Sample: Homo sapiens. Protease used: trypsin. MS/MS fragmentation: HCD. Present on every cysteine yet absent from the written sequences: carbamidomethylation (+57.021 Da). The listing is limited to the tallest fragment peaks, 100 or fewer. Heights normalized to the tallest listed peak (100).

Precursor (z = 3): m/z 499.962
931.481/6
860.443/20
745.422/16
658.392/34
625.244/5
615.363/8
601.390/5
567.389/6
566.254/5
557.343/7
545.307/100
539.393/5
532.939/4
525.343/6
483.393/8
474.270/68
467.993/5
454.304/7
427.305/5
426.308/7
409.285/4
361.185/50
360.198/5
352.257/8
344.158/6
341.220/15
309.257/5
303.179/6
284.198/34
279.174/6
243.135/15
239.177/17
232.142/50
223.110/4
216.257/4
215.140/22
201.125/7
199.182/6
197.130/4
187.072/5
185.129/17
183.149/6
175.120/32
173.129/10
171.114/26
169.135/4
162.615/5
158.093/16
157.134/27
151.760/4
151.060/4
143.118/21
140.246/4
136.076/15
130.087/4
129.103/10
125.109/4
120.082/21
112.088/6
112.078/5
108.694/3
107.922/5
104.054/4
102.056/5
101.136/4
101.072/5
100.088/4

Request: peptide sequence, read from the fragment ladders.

For precursor m/z 499.962 and charge 3+: neutral mass 1496.864 Da.

y series read C-terminus first; origin at water plus a proton (19.018):
y1 175.120: +156.102 = R
y2 232.142: +57.022 = G
y3 361.185: +129.043 = E
y4 474.270: +113.085 = L/I
y5 545.307: +71.037 = A
y6 658.392: +113.085 = L/I
y7 745.422: +87.030 = S
y8 860.443: +115.021 = perhaps D
y9 931.481: +71.038 = A
Step from the last y ion to MH+: 566.39 = a stretch of undetermined residues

Starting from a proton (1.007), the b series reads from the N-terminus:
b2 171.114: +170.107 = a gap that fits A + V, or G + L/I (order open)
b3 284.198: +113.084 = L/I
b5 454.304: +170.106 = a gap that fits A + V, or G + L/I (order open)
b6 567.389: +113.085 = L/I

That gives (170.107 Da)L(170.106 Da)LA(115.021 Da)SLALEGR; these steps do not settle the rest. L stands for leucine or isoleucine, which have the same mass.

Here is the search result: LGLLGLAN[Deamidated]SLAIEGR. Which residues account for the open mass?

170.107 Da is LG, whose residues add up to 170.106.
170.106 Da is LG, whose residues add up to 170.106.
115.021 Da is N[Deamidated], whose residues add up to 115.027.
Its calculated mass is 1496.856 Da, and the precursor gives 1496.864.

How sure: 99%
Marked peaks: 175.120 -> y1, 232.142 -> y2, 361.185 -> y3, 474.270 -> y4, 545.307 -> y5, 658.392 -> y6, 745.422 -> y7, 860.443 -> y8, 931.481 -> y9, 171.114 -> b2, 284.198 -> b3, 454.304 -> b5, 567.389 -> b6, 158.093 -> y1-NH3, 344.158 -> y3-NH3, 143.118 -> a2, 426.308 -> a5, 539.393 -> a6, 157.134 -> internal LA-CO, 173.129 -> internal SL-CO, 185.129 -> internal LA, 187.072 -> internal AN[Deamidated], 201.125 -> internal SL, 215.140 -> internal IE-CO, 243.135 -> internal IE, 341.220 -> internal GLLG, 102.056 -> imm(E), 112.088 -> imm(R-NH3)